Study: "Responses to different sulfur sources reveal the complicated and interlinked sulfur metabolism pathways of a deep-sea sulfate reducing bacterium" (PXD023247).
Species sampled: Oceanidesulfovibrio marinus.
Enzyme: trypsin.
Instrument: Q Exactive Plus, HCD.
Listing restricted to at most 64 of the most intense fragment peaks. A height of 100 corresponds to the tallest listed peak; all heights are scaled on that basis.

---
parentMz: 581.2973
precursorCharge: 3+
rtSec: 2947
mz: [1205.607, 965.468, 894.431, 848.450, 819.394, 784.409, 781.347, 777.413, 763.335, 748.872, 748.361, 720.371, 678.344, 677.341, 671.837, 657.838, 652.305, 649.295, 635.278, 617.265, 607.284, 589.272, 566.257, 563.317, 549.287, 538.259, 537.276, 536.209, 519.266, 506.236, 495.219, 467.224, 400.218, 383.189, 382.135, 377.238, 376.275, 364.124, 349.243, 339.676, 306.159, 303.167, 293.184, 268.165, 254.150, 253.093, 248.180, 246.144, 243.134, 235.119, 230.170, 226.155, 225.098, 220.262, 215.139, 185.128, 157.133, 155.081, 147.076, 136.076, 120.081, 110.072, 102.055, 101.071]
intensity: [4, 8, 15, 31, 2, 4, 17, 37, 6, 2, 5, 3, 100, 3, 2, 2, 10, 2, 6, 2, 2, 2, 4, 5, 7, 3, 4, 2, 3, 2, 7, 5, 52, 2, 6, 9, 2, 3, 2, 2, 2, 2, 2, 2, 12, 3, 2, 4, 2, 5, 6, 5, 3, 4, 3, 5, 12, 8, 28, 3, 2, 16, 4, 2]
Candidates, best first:
1. (tmt)-FWDVALEDHPGVQ, 0.99
Mods: a TMT 6/10/11-plex tag on the N-terminus; Elemental formula: C78[13C]4H117N18[15N]O23; Monoisotopic mass: 1740.8674 Da; Bond coverage: 12 of 12; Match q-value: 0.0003; From protein: sulfate adenylyltransferase (sat, A0A6P1ZKR7); Taxon: Oceanidesulfovibrio marinus
Peak identities:
| m/z | ion |
|---|---|
| 101.07 | imm Q |
| 102.06 | imm E |
| 110.07 | imm H |
| 120.08 | imm F |
| 147.08 | y1 |
| 155.08 | internal PG |
| 157.13 | internal AL-CO |
| 185.13 | internal AL |
| 215.14 | internal LE-CO |
| 225.10 | internal DH-CO |
| 230.17 | whole tag |
| 235.12 | internal HP |
| 243.13 | internal LE |
| 246.14 | y2 |
| 253.09 | internal DH |
| 254.15 | internal PGV |
| 303.17 | y3 |
| 349.24 | a1 |
| 364.12 | internal EDH-H2O |
| 377.24 | b1 |
| 382.14 | internal EDH |
| 383.19 | y4-NH3 |
| 400.22 | y4 |
| 495.22 | internal LEDH |
| 537.28 | y5 |
| 563.32 | b2 |
| 635.28 | y6-NH3 |
| 652.31 | y6 |
| 671.84 | b9^2 |
| 678.34 | b3 |
| 748.87 | b11^2 |
| 763.34 | y7-H2O |
| 777.41 | b4 |
| 781.35 | y7 |
| 848.45 | b5 |
| 894.43 | y8 |
| 965.47 | y9 |
| 1205.61 | b8 |